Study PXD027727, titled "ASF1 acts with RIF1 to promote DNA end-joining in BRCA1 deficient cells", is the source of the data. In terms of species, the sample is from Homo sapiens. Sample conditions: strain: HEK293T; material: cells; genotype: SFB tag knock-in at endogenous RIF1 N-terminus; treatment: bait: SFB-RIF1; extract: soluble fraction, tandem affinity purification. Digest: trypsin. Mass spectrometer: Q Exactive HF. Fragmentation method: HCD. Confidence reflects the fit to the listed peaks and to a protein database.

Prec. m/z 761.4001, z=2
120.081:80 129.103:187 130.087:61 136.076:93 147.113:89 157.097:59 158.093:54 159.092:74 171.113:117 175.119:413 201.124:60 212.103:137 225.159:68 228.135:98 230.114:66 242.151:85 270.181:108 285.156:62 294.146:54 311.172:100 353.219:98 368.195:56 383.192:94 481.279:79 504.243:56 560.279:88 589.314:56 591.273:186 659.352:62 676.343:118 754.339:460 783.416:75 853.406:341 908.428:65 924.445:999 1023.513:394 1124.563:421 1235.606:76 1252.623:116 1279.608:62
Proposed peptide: LGVQTVAVYSE(+14.02)ADR (confidence 80%) / LGVQTVAVYSEAD(+14.02)R (confidence 10%)
The site of the modification is ambiguous.
Species: Homo sapiens
Peak identities for the first candidate: 129.10 int GV-28, 136.08 immonium Y, 157.10 int GV, 158.09 y1-17, 171.11 b2, 175.12 y1, 201.12 int TV, 212.10 int QT-18, 228.14 int VQ, 230.11 int QT, 270.18 b3, 285.16 int GVQ, 481.28 b5-18, 504.24 y4, 591.27 y5, 676.34 y12(2+), 754.34 y6, 853.41 y7, 924.45 y8, 1023.51 y9, 1124.56 y10, 1252.62 y11